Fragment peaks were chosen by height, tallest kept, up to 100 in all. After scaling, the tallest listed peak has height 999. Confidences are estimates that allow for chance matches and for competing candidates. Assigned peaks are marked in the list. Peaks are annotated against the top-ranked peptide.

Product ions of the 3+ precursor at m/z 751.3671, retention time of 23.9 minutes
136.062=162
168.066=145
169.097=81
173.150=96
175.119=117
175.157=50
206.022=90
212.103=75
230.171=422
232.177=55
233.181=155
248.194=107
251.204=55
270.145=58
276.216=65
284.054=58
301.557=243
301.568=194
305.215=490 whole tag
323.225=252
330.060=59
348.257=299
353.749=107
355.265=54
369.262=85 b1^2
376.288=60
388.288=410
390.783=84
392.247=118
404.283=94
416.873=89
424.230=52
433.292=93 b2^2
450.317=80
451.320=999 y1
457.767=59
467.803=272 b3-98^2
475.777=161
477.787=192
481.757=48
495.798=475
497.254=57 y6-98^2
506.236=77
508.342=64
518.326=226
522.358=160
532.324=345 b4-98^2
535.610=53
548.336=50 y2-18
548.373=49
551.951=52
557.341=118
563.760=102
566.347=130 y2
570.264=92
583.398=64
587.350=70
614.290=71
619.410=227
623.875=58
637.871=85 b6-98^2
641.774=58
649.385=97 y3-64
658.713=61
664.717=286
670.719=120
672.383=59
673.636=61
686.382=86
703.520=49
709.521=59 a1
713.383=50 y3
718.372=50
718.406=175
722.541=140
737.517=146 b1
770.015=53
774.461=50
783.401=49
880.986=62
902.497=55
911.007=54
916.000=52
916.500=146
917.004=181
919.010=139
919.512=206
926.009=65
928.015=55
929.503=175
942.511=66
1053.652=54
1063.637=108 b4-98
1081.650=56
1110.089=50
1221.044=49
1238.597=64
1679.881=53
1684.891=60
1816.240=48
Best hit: (tmtpro)-K(tmtpro)QS(ph)EPNS(ph)M(ox)DK(tmtpro)
Chance of being right: 0.99
Modified residues: a TMTpro tag on the N-terminus, a TMTpro tag on K1, phosphorylation on S3, phosphorylation on S7, oxidation on M8 and a TMTpro tag on K10
Molecular formula: C70[13C]21H155N17[15N]6O35P2S
Monoisotopic mass: 2251.0779 Da
Cleavages seen: 5 of 9
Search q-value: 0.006
Source protein: Sodium-driven chloride bicarbonate exchanger (Slc4a10, Q5DTL9)
Species: Mus musculus
Precursor neutral mass: 2251.079 Da

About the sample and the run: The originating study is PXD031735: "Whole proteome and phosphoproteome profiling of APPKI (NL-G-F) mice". organism=Mus musculus. Proteolysis was carried out with trypsin. Measured on Q Exactive HF (HCD).